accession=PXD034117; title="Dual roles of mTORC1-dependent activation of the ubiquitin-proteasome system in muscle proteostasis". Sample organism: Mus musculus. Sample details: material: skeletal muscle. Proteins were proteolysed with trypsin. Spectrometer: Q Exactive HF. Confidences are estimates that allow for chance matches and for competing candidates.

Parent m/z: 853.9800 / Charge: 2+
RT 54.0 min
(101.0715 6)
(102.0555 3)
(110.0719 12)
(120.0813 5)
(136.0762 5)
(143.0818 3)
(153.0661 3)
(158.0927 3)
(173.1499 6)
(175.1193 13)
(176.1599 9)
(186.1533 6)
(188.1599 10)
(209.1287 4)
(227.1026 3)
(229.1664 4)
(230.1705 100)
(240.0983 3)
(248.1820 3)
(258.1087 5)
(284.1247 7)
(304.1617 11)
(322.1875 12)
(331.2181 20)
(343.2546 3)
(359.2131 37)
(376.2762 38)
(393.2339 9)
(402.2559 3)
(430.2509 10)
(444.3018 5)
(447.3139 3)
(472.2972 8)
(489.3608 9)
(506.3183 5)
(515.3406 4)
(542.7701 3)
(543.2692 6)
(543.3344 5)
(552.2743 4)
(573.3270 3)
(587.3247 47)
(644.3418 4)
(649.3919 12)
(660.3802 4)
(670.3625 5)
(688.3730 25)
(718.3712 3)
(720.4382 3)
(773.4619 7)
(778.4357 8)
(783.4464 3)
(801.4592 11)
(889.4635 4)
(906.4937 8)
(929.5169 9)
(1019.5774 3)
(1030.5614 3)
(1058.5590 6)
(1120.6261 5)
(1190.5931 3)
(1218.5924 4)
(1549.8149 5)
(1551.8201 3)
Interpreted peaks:
  376.28 y1+
  489.36 y2+
  649.39 y3+
  778.44 y4+
  906.49 y5+
  1019.58 y6+
  1120.63 y7+
  359.21 b1+
  472.30 b2+
  587.32 b3+
  688.37 b4+
  801.46 b5+
  929.52 b6+
  1058.56 b7+
  1218.59 b8+
  889.46 y5-NH3+
  670.36 b4-H2O+
  783.45 b5-H2O+
  331.22 a1+
  444.30 a2+
  660.38 a4+
  773.46 a5+
  1030.56 a7+
  1190.59 a8+
  240.10 QE-H2O internal
  258.11 QE internal
  101.07 imm. Q
  102.06 imm. E
  230.17 intact tag
First choice: [TMT6plex]-ELDTIQEC[Carbamidomethyl]IK[TMT6plex]
Certainty: very high
Modified residues: a TMT 6/10/11-plex tag on the N-terminus, carbamidomethylation on C8 and a TMT 6/10/11-plex tag on K10
Molecular formula: C68[13C]8H129N15[15N]2O24S
Calculated mass: 1705.9326 Da
Precursor error: +7.5 ppm
Bond coverage: 9 of 9
Organism: Mus musculus
Residues the ladder does not order: none